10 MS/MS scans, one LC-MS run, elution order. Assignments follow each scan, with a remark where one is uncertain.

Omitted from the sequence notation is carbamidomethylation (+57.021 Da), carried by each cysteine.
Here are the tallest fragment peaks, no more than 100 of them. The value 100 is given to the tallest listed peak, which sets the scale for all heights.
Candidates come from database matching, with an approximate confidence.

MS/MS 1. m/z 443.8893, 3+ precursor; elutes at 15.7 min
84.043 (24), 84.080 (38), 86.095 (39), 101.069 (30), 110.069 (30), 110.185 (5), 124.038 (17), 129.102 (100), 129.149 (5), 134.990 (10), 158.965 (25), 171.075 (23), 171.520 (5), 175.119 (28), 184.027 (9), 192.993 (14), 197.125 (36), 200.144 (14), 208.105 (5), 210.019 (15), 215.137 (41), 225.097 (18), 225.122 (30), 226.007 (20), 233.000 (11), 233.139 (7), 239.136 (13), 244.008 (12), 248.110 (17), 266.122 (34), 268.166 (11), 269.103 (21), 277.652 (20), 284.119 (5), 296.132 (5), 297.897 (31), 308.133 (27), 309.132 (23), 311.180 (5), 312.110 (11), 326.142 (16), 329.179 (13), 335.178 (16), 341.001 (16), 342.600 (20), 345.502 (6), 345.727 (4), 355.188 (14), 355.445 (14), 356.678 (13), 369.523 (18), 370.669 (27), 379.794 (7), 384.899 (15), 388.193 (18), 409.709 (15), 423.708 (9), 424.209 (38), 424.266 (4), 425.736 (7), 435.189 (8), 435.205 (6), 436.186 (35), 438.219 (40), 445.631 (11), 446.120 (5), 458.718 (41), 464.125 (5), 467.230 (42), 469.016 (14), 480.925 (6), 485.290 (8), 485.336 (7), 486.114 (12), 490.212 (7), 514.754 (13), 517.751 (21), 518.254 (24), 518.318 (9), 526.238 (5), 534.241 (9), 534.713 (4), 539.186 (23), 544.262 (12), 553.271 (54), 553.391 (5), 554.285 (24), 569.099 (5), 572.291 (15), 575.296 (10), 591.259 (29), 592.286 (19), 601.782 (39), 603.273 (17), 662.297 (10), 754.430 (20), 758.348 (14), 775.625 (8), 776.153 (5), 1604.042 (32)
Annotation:
- y6++, 355.188
- y7++, 423.708
- y8++, 467.230
- y9++, 517.751
- y9+++, 345.502
- y10++, 553.271
- b2, 225.122
- b7, 758.348
- b11++, 592.286
- y1-H2O, 129.102
- y3-H2O, 329.179
- y5-H2O, 554.285
- y5-H2O++, 277.652
- y8-NH3++, 458.718
- y10-H2O++, 544.262
- b8-NH3++, 435.205
- a1, 84.043
- a2, 197.125
- a3, 268.166
- parent-NH3+++, 438.219
- int TSH-H2O, 308.133
- int TSH, 326.142
- int SHHQ, 490.212
- imm(K-NH3), 84.080
- imm(L/I), 86.095
- imm(Q), 101.069
- imm(H), 110.069
- y9++ isotope, 518.254
Top hit: (pyro)-QLATSHHQPAEK (confidence 65%); or another sequence or form (confidence 35%)

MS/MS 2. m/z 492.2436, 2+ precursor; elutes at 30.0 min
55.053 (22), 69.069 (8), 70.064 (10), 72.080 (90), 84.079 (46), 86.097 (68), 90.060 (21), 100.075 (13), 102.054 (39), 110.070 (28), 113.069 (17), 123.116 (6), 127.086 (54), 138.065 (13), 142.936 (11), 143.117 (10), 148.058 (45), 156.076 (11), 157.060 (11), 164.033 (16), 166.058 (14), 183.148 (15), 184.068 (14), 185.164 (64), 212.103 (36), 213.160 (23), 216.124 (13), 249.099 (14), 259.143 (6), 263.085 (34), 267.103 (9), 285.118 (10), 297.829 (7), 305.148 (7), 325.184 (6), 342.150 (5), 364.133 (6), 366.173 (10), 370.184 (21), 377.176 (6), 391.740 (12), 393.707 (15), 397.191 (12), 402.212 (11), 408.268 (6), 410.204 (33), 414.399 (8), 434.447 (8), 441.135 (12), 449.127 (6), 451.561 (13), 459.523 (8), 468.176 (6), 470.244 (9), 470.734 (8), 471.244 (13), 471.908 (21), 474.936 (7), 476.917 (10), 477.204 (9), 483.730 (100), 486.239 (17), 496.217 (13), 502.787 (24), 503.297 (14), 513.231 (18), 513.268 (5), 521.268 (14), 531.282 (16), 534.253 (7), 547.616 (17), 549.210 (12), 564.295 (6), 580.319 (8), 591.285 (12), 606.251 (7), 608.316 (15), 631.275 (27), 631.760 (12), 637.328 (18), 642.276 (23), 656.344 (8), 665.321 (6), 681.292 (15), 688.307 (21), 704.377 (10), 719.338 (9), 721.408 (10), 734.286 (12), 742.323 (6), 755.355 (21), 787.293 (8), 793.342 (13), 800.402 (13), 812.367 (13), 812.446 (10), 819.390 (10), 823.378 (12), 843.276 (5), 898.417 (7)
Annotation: -
Top hit: unassigned

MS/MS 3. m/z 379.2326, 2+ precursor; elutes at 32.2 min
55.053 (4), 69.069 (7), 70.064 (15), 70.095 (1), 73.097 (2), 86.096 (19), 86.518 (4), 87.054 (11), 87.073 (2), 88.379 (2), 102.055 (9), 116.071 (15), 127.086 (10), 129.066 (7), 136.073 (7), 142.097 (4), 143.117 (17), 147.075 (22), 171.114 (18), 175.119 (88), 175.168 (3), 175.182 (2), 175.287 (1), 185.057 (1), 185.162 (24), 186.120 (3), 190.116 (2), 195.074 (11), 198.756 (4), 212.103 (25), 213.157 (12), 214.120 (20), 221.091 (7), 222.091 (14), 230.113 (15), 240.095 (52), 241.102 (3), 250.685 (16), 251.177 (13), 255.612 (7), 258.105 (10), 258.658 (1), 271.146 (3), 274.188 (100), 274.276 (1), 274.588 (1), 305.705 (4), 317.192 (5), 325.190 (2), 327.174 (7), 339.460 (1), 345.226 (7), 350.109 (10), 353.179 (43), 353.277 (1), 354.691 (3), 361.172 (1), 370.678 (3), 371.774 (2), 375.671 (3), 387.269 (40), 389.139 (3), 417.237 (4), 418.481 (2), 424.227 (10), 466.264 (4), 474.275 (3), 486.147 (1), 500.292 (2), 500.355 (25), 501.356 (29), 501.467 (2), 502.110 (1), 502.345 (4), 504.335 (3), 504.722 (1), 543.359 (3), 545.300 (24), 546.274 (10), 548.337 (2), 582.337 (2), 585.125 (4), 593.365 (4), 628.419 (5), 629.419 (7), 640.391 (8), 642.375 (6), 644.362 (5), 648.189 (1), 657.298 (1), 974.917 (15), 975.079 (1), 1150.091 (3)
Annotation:
- y1, 175.119
- y2, 274.188
- y4, 474.275
- y5, 545.300
- y6, 644.362
- b2, 213.157
- b5-H2O, 466.264
- a2, 185.162
- imm(L/I), 86.096
- imm(E), 102.055
Top hit: LVAAEVR (confidence 60%); or another sequence or form (confidence 40%)

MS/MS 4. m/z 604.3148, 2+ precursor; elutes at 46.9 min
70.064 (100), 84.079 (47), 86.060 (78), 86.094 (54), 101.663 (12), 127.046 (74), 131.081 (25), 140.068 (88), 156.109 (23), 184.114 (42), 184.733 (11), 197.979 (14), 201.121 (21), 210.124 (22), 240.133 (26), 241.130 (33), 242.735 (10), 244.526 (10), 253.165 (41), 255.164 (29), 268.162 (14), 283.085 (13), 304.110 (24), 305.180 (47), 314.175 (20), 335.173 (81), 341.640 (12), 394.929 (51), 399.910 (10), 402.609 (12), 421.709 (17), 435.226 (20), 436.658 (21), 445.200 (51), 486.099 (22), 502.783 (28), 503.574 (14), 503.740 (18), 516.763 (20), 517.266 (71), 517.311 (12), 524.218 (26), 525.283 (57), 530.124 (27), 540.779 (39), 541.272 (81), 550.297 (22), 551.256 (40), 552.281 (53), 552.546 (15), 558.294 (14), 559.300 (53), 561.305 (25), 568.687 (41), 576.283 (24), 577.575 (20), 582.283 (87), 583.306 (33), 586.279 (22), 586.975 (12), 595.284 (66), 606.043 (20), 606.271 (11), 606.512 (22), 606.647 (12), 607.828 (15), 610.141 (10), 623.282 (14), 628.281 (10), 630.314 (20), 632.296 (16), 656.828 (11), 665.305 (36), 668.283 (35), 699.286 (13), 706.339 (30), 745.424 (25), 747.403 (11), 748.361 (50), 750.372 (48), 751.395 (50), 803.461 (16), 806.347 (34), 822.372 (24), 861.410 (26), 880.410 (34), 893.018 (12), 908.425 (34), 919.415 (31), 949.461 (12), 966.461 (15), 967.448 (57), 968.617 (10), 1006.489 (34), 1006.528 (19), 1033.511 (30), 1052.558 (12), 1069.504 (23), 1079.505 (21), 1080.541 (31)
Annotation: -
Top hit: no confident match

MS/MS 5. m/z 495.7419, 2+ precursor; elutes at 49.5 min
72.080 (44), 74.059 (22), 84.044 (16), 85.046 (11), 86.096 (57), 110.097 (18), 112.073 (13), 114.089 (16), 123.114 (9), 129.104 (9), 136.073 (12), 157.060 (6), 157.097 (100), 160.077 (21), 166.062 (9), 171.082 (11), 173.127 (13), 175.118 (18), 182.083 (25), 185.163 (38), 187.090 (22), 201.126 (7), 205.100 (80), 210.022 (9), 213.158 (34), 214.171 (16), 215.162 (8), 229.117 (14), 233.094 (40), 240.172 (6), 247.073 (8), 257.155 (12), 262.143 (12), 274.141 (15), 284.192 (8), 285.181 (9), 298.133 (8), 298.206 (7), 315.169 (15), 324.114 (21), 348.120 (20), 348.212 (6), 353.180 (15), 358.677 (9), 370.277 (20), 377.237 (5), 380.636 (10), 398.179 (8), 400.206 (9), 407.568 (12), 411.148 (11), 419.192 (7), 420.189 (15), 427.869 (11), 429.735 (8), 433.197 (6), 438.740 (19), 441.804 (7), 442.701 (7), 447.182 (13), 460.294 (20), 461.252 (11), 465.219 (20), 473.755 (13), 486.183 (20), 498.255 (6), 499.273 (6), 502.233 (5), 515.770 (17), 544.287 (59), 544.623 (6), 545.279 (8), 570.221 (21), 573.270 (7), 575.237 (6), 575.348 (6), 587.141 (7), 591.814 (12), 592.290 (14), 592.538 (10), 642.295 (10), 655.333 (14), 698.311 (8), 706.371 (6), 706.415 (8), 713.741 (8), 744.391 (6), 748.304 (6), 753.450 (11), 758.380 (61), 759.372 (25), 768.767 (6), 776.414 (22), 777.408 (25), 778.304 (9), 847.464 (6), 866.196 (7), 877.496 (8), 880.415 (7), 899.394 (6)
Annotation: -
Top hit: unknown

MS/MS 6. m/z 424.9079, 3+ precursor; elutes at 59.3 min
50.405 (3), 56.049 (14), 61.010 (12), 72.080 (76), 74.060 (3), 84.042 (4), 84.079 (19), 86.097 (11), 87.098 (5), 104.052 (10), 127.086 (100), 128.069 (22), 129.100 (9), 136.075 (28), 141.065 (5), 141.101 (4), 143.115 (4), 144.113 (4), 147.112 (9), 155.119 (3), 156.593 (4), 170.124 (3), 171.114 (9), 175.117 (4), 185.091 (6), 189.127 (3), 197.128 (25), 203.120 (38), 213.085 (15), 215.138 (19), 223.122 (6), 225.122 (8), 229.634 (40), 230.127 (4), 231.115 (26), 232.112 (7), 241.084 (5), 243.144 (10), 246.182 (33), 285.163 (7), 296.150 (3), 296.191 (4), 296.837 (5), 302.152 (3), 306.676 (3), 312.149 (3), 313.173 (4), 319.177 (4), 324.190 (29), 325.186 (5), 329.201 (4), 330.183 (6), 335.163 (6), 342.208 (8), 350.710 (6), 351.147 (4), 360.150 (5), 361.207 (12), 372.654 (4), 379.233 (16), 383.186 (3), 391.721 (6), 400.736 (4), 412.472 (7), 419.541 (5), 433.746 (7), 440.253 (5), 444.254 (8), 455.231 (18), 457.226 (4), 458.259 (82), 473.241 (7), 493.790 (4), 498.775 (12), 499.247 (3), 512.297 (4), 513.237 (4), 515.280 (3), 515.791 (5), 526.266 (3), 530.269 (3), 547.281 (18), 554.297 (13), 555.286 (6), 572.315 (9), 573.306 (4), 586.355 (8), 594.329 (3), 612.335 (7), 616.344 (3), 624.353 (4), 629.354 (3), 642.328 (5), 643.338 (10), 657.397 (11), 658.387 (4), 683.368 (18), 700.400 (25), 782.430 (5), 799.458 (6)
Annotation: -
Top hit: unidentified

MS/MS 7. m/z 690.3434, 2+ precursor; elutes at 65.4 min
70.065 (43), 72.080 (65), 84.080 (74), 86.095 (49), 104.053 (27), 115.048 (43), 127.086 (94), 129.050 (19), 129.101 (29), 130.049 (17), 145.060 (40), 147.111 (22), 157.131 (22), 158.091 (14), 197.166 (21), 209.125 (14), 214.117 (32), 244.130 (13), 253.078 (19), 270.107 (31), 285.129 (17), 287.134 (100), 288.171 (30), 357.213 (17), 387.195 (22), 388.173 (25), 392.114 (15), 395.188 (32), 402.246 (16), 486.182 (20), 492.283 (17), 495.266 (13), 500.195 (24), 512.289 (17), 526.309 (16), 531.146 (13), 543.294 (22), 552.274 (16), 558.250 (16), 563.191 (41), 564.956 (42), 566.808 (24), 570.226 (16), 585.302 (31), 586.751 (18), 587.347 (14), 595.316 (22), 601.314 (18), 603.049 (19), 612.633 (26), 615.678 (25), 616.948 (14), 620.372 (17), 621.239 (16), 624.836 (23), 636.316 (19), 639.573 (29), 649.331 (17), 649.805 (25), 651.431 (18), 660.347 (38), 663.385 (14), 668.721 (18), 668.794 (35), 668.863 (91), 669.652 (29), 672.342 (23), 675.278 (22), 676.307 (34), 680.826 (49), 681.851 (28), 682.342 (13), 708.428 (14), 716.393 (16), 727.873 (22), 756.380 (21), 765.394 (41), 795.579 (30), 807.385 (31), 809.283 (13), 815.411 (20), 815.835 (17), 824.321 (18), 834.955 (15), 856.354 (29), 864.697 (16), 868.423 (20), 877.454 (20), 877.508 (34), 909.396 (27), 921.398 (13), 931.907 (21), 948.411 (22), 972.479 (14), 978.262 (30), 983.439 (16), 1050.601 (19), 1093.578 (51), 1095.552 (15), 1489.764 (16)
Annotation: -
Top hit: no reliable match

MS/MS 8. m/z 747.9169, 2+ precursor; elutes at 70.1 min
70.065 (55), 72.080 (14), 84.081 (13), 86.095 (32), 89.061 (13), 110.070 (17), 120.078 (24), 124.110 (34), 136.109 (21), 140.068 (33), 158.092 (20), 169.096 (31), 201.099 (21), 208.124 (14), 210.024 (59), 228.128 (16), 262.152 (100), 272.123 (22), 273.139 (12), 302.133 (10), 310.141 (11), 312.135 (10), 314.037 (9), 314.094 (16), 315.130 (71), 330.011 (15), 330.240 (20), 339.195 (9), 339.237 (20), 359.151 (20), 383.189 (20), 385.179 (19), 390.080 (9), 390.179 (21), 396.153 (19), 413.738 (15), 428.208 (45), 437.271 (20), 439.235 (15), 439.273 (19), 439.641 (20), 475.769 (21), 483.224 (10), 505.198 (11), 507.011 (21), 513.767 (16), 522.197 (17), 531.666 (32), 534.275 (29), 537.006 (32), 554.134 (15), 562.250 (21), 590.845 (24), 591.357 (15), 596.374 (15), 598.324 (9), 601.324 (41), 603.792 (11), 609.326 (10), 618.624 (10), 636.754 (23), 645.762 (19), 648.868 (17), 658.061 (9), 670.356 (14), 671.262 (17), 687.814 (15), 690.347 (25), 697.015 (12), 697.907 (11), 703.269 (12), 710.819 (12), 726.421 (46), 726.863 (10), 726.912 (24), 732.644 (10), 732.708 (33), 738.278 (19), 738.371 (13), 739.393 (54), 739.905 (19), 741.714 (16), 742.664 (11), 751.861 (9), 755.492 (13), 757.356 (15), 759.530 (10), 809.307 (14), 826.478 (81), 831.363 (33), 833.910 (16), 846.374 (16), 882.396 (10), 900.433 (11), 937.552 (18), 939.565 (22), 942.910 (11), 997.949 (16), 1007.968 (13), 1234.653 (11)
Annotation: -
Top hit: unassigned

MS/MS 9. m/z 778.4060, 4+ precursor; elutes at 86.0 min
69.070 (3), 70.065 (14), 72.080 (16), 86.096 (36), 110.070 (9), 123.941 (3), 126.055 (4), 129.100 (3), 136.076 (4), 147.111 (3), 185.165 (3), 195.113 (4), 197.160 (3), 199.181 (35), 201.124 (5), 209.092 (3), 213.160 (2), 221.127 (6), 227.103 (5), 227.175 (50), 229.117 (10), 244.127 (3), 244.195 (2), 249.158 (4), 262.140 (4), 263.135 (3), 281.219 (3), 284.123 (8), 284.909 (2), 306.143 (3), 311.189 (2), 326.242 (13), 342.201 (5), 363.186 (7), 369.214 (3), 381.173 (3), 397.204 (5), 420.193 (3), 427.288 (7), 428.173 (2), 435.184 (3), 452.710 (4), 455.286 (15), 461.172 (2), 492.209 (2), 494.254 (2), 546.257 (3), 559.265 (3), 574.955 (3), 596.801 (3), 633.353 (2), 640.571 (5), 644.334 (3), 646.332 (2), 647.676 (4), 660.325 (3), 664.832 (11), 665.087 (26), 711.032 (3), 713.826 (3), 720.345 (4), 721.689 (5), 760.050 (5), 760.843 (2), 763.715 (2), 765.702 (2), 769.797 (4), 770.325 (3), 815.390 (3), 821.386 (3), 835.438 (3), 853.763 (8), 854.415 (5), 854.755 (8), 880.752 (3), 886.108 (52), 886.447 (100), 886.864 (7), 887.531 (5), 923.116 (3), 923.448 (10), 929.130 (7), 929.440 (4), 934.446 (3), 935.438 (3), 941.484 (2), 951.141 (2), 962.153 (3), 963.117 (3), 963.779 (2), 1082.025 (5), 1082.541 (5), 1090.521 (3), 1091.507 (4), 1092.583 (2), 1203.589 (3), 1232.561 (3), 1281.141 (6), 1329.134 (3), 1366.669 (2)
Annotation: -
Top hit: no reliable match

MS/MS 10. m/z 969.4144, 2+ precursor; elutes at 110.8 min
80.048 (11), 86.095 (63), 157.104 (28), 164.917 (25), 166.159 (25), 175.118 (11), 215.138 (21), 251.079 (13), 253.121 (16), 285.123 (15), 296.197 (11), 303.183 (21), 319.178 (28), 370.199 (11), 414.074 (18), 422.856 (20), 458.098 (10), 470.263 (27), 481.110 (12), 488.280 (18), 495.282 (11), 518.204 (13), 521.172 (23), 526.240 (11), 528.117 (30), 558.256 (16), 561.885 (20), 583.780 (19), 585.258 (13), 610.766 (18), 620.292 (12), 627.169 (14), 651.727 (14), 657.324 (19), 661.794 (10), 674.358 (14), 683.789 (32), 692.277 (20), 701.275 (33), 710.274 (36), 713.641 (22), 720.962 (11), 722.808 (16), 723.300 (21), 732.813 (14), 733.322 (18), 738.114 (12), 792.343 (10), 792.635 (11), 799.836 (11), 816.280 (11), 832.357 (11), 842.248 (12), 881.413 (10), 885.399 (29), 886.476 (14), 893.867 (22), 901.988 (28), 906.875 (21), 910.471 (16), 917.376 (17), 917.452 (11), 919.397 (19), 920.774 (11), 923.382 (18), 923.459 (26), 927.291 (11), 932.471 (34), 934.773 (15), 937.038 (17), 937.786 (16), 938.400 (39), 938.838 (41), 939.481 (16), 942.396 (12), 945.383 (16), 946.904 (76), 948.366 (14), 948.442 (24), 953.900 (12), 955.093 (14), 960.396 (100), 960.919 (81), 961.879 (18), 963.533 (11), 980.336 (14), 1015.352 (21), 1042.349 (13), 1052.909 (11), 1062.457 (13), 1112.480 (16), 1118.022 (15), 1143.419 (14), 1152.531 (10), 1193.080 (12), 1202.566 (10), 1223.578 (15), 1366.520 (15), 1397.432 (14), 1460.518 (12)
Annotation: -
Top hit: unassigned

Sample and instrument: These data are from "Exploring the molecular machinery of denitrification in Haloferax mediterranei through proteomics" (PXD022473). The sample is from Haloferax mediterranei ATCC 33500. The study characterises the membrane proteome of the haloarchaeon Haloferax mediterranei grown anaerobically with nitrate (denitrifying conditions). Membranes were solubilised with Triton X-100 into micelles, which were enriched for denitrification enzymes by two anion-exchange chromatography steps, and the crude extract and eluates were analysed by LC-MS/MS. Experimental condition: strain: R-4 (ATCC 33500); material: membrane fraction (detergent micelles); genotype: wild type; treatment: anaerobic with 50 mM nitrate (denitrifying); time: 6 days anaerobic incubation; medium: 20% salt water with 0.5% yeast extract; extract: Triton X-100 solubilised membrane proteins; method: reversed-phase peptide LC, positive ESI QTOF, Auto MS/MS. The digestion used trypsin. Tandem mass spectra were obtained by CID.